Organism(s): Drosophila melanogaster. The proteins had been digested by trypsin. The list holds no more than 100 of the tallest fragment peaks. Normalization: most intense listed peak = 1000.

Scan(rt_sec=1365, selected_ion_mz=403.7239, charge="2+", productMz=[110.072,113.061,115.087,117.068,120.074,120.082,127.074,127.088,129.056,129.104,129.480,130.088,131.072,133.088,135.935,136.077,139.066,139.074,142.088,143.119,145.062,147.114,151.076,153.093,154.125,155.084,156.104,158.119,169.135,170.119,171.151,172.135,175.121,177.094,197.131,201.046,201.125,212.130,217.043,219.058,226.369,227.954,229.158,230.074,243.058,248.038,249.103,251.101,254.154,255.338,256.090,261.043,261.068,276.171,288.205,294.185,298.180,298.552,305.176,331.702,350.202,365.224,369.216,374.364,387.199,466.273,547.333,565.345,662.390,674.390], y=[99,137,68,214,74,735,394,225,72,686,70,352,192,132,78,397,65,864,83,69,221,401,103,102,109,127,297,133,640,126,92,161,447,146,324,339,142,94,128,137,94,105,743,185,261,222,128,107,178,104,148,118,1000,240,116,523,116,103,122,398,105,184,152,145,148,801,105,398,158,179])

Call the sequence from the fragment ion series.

The uncharged mass of the precursor at m/z 403.7239 (2+) is 805.433 Da.

y ladder, read from the C-terminal end, beginning with water plus a proton (19.018):
y1 147.114: +128.096 = K
y2 294.185: +147.071 = F
y3 365.224: +71.039 = A
y4 466.273: +101.049 = T
y5 565.345: +99.072 = V
y6 662.390: +97.045 = P
From the last y ion to the whole peptide (MH+): 144.05 = a gap that could be G + S

Partial sequence: <gap 144.05>PVTAFK.

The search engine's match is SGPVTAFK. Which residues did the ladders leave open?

144.05 = SG (calculated 144.053)
Total: 805.433 Da calculated, 805.433 Da from the precursor.

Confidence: almost certain, 99%
What each peak is:
- a2, 117.068
- F immonium, 120.082
- y1-H2O, 129.104
- y1-NH3, 130.088
- b2, 145.062
- y1, 147.114
- internal-GPV, 254.154
- y2, 294.185
- internal-PVT, 298.180
- y6(2+), 331.702
- y3, 365.224
- internal-PVTA, 369.216
- y4, 466.273
- y5-H2O, 547.333
- y5, 565.345
- y6, 662.390